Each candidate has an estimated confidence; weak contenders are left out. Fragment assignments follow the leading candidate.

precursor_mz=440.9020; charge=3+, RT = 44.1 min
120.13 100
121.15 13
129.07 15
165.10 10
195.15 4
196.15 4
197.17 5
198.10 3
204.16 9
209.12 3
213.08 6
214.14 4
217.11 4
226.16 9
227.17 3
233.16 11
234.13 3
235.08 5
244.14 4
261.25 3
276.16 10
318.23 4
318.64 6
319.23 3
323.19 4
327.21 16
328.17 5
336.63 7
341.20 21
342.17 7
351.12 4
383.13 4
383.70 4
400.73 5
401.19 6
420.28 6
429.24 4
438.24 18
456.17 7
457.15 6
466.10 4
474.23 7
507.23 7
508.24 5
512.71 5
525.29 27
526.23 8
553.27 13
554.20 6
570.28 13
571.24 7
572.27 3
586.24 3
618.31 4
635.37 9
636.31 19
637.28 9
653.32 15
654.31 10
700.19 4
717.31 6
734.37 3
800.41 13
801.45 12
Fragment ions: none
Call: not identified

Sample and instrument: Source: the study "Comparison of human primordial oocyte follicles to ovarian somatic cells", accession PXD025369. The analysed material came from Homo sapiens. Experimental condition: clinical group: ovarian surgery patients. The peptides come from proteins digested with trypsin. Spectra were recorded on Orbitrap Eclipse using HCD fragmentation. The fragment scans are low resolution (about ±0.5 m/z).